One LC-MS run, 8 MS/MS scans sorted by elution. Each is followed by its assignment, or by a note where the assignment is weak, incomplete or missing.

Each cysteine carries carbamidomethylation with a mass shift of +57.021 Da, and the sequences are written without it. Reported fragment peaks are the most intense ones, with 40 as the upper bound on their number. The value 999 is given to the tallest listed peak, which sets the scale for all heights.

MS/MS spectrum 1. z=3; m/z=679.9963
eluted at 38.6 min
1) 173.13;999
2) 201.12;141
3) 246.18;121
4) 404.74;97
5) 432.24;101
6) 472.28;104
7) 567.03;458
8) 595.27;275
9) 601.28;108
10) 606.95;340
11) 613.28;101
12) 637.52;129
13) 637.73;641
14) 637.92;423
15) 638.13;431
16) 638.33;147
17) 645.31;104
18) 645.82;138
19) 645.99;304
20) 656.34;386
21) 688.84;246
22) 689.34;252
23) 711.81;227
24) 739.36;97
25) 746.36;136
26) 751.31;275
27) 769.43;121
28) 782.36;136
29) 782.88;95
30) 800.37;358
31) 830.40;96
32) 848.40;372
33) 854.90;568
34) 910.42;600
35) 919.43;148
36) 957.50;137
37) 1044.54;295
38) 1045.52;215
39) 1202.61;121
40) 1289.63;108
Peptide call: SIQGSSTSSSASSTLSHGEVK at M+1
How sure: fairly high, 90%
Chemical formula: C81H137N25O36 | Source protein: Disco-interacting protein 2 homolog B (DIP2B, Q9P265) | Protein's organism: Homo sapiens
What each peak is:
1) 173.13;999 a2
2) 201.12;141 b2
3) 246.18;121 y2
4) 404.74;97 none
5) 432.24;101 y4
6) 472.28;104 none
7) 567.03;458 none
8) 595.27;275 none
9) 601.28;108 none
10) 606.95;340 none
11) 613.28;101 none
12) 637.52;129 none
13) 637.73;641 none
14) 637.92;423 none
15) 638.13;431 none
16) 638.33;147 y6-H2O
17) 645.31;104 y13^2
18) 645.82;138 none
19) 645.99;304 none
20) 656.34;386 y6
21) 688.84;246 y14^2
22) 689.34;252 y14^2 M+1
23) 711.81;227 none
24) 739.36;97 y15^2
25) 746.36;136 none
26) 751.31;275 none
27) 769.43;121 y7
28) 782.36;136 none
29) 782.88;95 y16^2
30) 800.37;358 none
31) 830.40;96 none
32) 848.40;372 none
33) 854.90;568 y18^2
34) 910.42;600 y19-NH3^2
35) 919.43;148 none
36) 957.50;137 y9
37) 1044.54;295 y10
38) 1045.52;215 none
39) 1202.61;121 y12
40) 1289.63;108 y13

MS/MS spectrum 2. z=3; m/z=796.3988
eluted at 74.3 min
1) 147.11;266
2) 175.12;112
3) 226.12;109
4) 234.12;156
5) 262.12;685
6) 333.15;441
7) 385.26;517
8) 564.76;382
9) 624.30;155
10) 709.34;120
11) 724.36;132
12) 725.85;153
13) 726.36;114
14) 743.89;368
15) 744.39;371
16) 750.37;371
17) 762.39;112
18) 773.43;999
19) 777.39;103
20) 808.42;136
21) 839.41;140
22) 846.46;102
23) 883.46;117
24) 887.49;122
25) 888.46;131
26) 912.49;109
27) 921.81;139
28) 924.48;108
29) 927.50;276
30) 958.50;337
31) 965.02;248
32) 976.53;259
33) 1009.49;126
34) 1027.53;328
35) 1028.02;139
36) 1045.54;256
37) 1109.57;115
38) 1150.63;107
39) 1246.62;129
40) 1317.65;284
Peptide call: NFAPGETPAAIANSSGQPYQPLR at M+1
How sure: fairly high, 90%
Chemical formula: C105H160N30O34 | Source protein: Spermatogenesis-associated serine-rich protein 2 (SPATS2, Q86XZ4) | Protein's organism: Homo sapiens
What each peak is:
1) 147.11;266 none
2) 175.12;112 y1
3) 226.12;109 QP internal
4) 234.12;156 a2
5) 262.12;685 b2
6) 333.15;441 b3
7) 385.26;517 y3
8) 564.76;382 none
9) 624.30;155 none
10) 709.34;120 none
11) 724.36;132 none
12) 725.85;153 none
13) 726.36;114 none
14) 743.89;368 none
15) 744.39;371 none
16) 750.37;371 none
17) 762.39;112 none
18) 773.43;999 y6
19) 777.39;103 none
20) 808.42;136 none
21) 839.41;140 none
22) 846.46;102 none
23) 883.46;117 none
24) 887.49;122 none
25) 888.46;131 none
26) 912.49;109 none
27) 921.81;139 none
28) 924.48;108 none
29) 927.50;276 none
30) 958.50;337 y8
31) 965.02;248 none
32) 976.53;259 none
33) 1009.49;126 none
34) 1027.53;328 y20^2
35) 1028.02;139 none
36) 1045.54;256 y9
37) 1109.57;115 none
38) 1150.63;107 none
39) 1246.62;129 y11
40) 1317.65;284 y12

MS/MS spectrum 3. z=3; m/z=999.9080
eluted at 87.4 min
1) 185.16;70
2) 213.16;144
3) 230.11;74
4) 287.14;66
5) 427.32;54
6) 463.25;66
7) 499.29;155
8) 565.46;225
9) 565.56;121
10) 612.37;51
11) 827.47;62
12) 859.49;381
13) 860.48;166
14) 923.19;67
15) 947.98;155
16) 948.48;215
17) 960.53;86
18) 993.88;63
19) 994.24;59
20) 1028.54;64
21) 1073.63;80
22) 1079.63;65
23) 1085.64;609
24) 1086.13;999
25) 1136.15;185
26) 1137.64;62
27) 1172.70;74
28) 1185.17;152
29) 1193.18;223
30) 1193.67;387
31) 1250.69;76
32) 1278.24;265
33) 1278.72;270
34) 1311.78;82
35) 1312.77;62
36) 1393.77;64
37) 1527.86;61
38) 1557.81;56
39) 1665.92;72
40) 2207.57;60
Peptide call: VLTQGINTPPVLVHNQLVLTPSIVTTNK at M+1
How sure: medium, 80%
Competing matches: VLTQGIN(deam)TPPVLVHNQLVLTPSIVTTNK [very low, 5%]
Source protein: Msx2-interacting protein (SPEN, Q96T58) | Protein's organism: Homo sapiens
What each peak is (top candidate):
1) 185.16;70 a2
2) 213.16;144 b2
3) 230.11;74 TQ internal
4) 287.14;66 TQG internal
5) 427.32;54 none
6) 463.25;66 y4
7) 499.29;155 b5
8) 565.46;225 none
9) 565.56;121 none
10) 612.37;51 b6
11) 827.47;62 b8
12) 859.49;381 y8
13) 860.48;166 none
14) 923.19;67 none
15) 947.98;155 none
16) 948.48;215 none
17) 960.53;86 y9
18) 993.88;63 precursor-NH3^3
19) 994.24;59 none
20) 1028.54;64 none
21) 1073.63;80 y10
22) 1079.63;65 none
23) 1085.64;609 y20^2
24) 1086.13;999 y20^2 M+1
25) 1136.15;185 y21^2
26) 1137.64;62 none
27) 1172.70;74 y11
28) 1185.17;152 none
29) 1193.18;223 y22^2
30) 1193.67;387 y22^2 M+1
31) 1250.69;76 none
32) 1278.24;265 y24^2
33) 1278.72;270 none
34) 1311.78;82 none
35) 1312.77;62 none
36) 1393.77;64 none
37) 1527.86;61 y14
38) 1557.81;56 none
39) 1665.92;72 none
40) 2207.57;60 none

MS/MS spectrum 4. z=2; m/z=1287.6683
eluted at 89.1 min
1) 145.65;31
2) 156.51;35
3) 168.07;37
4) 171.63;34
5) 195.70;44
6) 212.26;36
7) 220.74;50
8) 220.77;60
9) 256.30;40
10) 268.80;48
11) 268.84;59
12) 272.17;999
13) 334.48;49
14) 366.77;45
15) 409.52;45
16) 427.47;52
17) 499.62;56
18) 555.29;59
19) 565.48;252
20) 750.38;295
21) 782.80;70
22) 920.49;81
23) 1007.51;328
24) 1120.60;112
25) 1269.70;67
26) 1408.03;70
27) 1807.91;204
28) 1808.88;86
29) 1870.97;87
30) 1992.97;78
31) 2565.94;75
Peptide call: VLAAGGLGQGGGGGQ(deam)SSVLSGISLYDPR
How sure: low, 45%
Competing matches: VLAAGGLGQGGGGGQSSVLSGISLYDPR at M+1 [low, 40%]
Source protein: Zinc finger CCCH domain-containing protein 4 (ZC3H4, Q9UPT8) | Protein's organism: Homo sapiens
What each peak is (top candidate):
1) 145.65;31 none
2) 156.51;35 none
3) 168.07;37 none
4) 171.63;34 none
5) 195.70;44 none
6) 212.26;36 none
7) 220.74;50 none
8) 220.77;60 none
9) 256.30;40 none
10) 268.80;48 none
11) 268.84;59 none
12) 272.17;999 y2
13) 334.48;49 none
14) 366.77;45 none
15) 409.52;45 none
16) 427.47;52 none
17) 499.62;56 none
18) 555.29;59 none
19) 565.48;252 none
20) 750.38;295 y6
21) 782.80;70 none
22) 920.49;81 y8
23) 1007.51;328 y9
24) 1120.60;112 y10
25) 1269.70;67 none
26) 1408.03;70 none
27) 1807.91;204 y19
28) 1808.88;86 none
29) 1870.97;87 none
30) 1992.97;78 y21
31) 2565.94;75 none

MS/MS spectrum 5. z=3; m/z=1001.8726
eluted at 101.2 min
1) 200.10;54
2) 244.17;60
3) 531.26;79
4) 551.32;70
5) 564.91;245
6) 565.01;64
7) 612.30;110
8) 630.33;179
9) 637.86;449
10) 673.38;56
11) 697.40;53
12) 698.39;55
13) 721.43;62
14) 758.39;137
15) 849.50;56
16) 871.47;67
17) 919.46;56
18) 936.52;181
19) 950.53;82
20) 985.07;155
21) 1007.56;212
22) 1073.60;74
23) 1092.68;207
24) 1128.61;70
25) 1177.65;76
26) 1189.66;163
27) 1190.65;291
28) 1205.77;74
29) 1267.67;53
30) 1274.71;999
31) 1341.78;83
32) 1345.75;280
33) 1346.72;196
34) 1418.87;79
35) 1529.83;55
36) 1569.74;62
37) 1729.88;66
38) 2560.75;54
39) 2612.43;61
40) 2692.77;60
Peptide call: GGPFTAVQITNTTGLAQAPGLASQGISFGIK at M+1
How sure: fairly high, 90%
Chemical formula: C134H216N36O42 | Source protein: G patch domain-containing protein 8 (GPATCH8, Q9UKJ3) | Protein's organism: Homo sapiens
What each peak is:
1) 200.10;54 AQ internal
2) 244.17;60 none
3) 531.26;79 b6
4) 551.32;70 y5
5) 564.91;245 none
6) 565.01;64 none
7) 612.30;110 none
8) 630.33;179 b7
9) 637.86;449 y13^2
10) 673.38;56 y14^2
11) 697.40;53 none
12) 698.39;55 none
13) 721.43;62 y7
14) 758.39;137 b8
15) 849.50;56 none
16) 871.47;67 b9
17) 919.46;56 none
18) 936.52;181 y9
19) 950.53;82 none
20) 985.07;155 none
21) 1007.56;212 y10
22) 1073.60;74 none
23) 1092.68;207 none
24) 1128.61;70 none
25) 1177.65;76 y12
26) 1189.66;163 none
27) 1190.65;291 none
28) 1205.77;74 none
29) 1267.67;53 none
30) 1274.71;999 y13
31) 1341.78;83 none
32) 1345.75;280 y14
33) 1346.72;196 none
34) 1418.87;79 none
35) 1529.83;55 b16
36) 1569.74;62 none
37) 1729.88;66 none
38) 2560.75;54 none
39) 2612.43;61 none
40) 2692.77;60 none

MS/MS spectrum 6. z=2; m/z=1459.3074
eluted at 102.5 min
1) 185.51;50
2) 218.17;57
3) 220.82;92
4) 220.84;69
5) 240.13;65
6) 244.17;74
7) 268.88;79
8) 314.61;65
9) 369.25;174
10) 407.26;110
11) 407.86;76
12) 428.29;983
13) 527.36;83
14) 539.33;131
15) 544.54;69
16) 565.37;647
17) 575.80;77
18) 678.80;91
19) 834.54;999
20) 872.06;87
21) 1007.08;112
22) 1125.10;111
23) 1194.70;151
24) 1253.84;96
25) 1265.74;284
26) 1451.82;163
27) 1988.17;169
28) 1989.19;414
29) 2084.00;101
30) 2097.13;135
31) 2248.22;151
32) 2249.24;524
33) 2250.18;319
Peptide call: LIAALSTPSQQVQESVASCLPPLVPAIK
How sure: fairly high, 90%
Chemical formula: C130H221N33O40S | Source protein: Stalled ribosome sensor GCN1 (GCN1, Q92616) | Protein's organism: Homo sapiens
What each peak is:
1) 185.51;50 none
2) 218.17;57 none
3) 220.82;92 none
4) 220.84;69 none
5) 240.13;65 none
6) 244.17;74 none
7) 268.88;79 none
8) 314.61;65 none
9) 369.25;174 b4
10) 407.26;110 PPLV internal
11) 407.86;76 none
12) 428.29;983 y4
13) 527.36;83 y5
14) 539.33;131 none
15) 544.54;69 none
16) 565.37;647 none
17) 575.80;77 none
18) 678.80;91 none
19) 834.54;999 y8
20) 872.06;87 none
21) 1007.08;112 none
22) 1125.10;111 none
23) 1194.70;151 y11
24) 1253.84;96 none
25) 1265.74;284 y12
26) 1451.82;163 y14
27) 1988.17;169 none
28) 1989.19;414 none
29) 2084.00;101 none
30) 2097.13;135 none
31) 2248.22;151 y21
32) 2249.24;524 none
33) 2250.18;319 none

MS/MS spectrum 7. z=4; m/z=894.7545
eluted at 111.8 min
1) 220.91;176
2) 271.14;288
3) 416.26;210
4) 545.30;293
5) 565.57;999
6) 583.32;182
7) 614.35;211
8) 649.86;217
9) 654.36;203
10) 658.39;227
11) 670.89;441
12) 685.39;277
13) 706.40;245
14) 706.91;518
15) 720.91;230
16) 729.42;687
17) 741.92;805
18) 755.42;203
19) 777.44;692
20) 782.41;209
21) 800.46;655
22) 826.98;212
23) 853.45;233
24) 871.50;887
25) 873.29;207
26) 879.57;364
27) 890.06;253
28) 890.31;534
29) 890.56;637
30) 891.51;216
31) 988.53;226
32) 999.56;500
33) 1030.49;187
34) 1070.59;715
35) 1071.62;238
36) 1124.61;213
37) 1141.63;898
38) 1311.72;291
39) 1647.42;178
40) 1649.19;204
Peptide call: LPVSLAGHPVVAAQAAAVQAAAAQAAVAAQAAALEQLR at M+1
How sure: fairly high, 90%
Chemical formula: C157H264N48O47 | Source protein: AT-rich interactive domain-containing protein 3A (ARID3A, Q99856) | Protein's organism: Homo sapiens
What each peak is:
1) 220.91;176 none
2) 271.14;288 AAQ internal
3) 416.26;210 y3
4) 545.30;293 y4
5) 565.57;999 none
6) 583.32;182 none
7) 614.35;211 none
8) 649.86;217 none
9) 654.36;203 none
10) 658.39;227 y5
11) 670.89;441 b14^2
12) 685.39;277 none
13) 706.40;245 b15^2
14) 706.91;518 b15^2 M+1
15) 720.91;230 none
16) 729.42;687 y6
17) 741.92;805 b16^2
18) 755.42;203 none
19) 777.44;692 b17^2
20) 782.41;209 none
21) 800.46;655 y7
22) 826.98;212 b18^2
23) 853.45;233 none
24) 871.50;887 y8
25) 873.29;207 none
26) 879.57;364 none
27) 890.06;253 none
28) 890.31;534 none
29) 890.56;637 none
30) 891.51;216 none
31) 988.53;226 none
32) 999.56;500 y9
33) 1030.49;187 none
34) 1070.59;715 y10
35) 1071.62;238 none
36) 1124.61;213 y11-NH3
37) 1141.63;898 y11
38) 1311.72;291 y13
39) 1647.42;178 none
40) 1649.19;204 none

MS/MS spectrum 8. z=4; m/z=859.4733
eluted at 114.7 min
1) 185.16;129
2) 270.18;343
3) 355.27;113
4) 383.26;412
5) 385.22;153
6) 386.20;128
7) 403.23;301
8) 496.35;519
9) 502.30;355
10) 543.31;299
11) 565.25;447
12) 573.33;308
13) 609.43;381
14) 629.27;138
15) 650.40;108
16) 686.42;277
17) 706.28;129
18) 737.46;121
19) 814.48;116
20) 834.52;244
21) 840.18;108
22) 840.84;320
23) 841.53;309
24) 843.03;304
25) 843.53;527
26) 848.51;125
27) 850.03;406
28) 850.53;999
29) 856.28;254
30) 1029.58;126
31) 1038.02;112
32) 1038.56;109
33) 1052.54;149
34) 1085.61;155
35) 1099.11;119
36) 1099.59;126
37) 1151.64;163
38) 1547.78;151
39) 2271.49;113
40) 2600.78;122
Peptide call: IVGLIIPANCVSPLVNLLSTSDQSQQLAVQQK at M+1
How sure: medium, 65%
Competing matches: IVGLIIPANCVSPLVN(deam)LLSTSDQSQQLAVQQK [very low, 10%]; IVGLIIPAN(deam)CVSPLVNLLSTSDQSQQLAVQQK [very low, 10%]
Source protein: Protein strawberry notch homolog 1 (SBNO1, A3KN83) | Protein's organism: Homo sapiens
What each peak is (top candidate):
1) 185.16;129 a2
2) 270.18;343 b3
3) 355.27;113 a4
4) 383.26;412 b4
5) 385.22;153 y3-H2O
6) 386.20;128 y3-NH3
7) 403.23;301 y3
8) 496.35;519 b5
9) 502.30;355 y4
10) 543.31;299 none
11) 565.25;447 none
12) 573.33;308 y5
13) 609.43;381 b6
14) 629.27;138 PANCVS internal
15) 650.40;108 none
16) 686.42;277 y6
17) 706.28;129 none
18) 737.46;121 none
19) 814.48;116 y7
20) 834.52;244 none
21) 840.18;108 none
22) 840.84;320 none
23) 841.53;309 none
24) 843.03;304 none
25) 843.53;527 none
26) 848.51;125 none
27) 850.03;406 none
28) 850.53;999 none
29) 856.28;254 none
30) 1029.58;126 y9
31) 1038.02;112 none
32) 1038.56;109 none
33) 1052.54;149 none
34) 1085.61;155 none
35) 1099.11;119 none
36) 1099.59;126 none
37) 1151.64;163 none
38) 1547.78;151 y14
39) 2271.49;113 none
40) 2600.78;122 none

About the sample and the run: The origin of the sample is Homo sapiens. Sample details: strain: NB4; material: cells; medium: RPMI-1640; method: label-free nanoLC-MS/MS, Q Exactive, Top10 HCD. Proteins were proteolysed with trypsin. The fragmentation method was HCD.